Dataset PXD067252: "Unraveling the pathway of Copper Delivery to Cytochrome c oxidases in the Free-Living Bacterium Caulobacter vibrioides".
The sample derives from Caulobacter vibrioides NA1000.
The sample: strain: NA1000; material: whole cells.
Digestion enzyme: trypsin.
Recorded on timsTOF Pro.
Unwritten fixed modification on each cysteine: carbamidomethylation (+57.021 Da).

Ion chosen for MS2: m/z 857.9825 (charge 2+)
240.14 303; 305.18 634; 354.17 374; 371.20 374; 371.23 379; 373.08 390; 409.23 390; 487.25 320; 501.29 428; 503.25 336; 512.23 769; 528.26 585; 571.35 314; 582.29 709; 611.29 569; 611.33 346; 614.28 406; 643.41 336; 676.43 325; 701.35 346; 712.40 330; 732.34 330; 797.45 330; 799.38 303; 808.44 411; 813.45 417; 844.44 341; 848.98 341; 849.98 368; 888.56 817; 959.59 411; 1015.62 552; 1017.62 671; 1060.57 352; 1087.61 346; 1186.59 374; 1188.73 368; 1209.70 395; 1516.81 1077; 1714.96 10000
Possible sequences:
1. VVAEETAGAIVEKLTGK, 90%
Calculated monoisotopic mass: 1713.9513 Da
Precursor error: -0.5 ppm
Share of listed intensity explained: 15%
Bond coverage: 5 of 16
Measured neutral mass: 1713.950 Da
Stretches of unproven order: A3-E5, T6-A7, G8-L14, T15-K17
Marked peaks:
mz,ion
305.18,y3
1015.62,y10
1516.81,y15
808.44,y16^2
528.26,b5
611.29,b6-H2O
848.98,parent-H2O^2